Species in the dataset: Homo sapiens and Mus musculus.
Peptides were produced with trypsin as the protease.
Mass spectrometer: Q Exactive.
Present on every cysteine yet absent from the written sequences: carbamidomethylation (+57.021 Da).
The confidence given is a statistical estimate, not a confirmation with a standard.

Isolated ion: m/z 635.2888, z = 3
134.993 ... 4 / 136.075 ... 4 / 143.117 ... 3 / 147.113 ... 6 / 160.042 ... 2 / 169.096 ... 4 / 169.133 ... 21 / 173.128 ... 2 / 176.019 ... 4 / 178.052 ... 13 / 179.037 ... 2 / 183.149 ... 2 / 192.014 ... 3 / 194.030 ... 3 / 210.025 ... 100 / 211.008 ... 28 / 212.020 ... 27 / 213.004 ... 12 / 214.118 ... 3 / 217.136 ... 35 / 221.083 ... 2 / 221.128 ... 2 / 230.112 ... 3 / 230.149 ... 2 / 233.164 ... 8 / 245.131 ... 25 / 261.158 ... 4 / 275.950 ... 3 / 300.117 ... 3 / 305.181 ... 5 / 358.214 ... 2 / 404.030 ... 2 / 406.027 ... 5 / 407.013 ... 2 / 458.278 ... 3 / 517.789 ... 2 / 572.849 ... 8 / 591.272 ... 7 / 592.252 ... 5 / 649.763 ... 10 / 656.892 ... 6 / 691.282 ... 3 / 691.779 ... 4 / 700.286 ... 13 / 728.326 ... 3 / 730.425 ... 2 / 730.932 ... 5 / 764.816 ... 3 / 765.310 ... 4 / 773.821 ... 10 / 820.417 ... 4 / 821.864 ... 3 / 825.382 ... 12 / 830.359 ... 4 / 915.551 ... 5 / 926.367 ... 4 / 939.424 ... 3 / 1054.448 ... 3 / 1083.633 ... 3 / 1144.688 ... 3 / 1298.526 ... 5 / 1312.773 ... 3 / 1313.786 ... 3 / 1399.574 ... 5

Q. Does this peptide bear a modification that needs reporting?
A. Yes, it bears deamidation on N6.

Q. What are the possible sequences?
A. IMLFTN[Deamidated]EDNPHGNDSAK (high)

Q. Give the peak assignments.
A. 217.136 -> a2 | 245.131 -> b2 | 700.286 -> y13²⁺ | 825.382 -> y8 | 773.821 -> y14²⁺ | 649.763 -> y12²⁺ | 591.272 -> y6 | 147.113 -> y1 | 592.252 -> y11²⁺ | 1298.526 -> y12 | 305.181 -> y3 | 1399.574 -> y13 | 691.779 -> y13-NH3²⁺ | 830.359 -> y15²⁺ | 765.310 -> y14-NH3²⁺ | 728.326 -> y7 | 1054.448 -> y10 | 939.424 -> y9 | 691.282 -> y13-H2O²⁺ | 764.816 -> y14-H2O²⁺ | 358.214 -> b3

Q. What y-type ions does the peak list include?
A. y1, y3, y6, y7, y8, y9, y10, y11, y12, y13, y14 and y15.

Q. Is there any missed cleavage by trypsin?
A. Zero.

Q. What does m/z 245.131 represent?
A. m/z 245.131, ion b2, the first 2 residues (IM), charge 1+.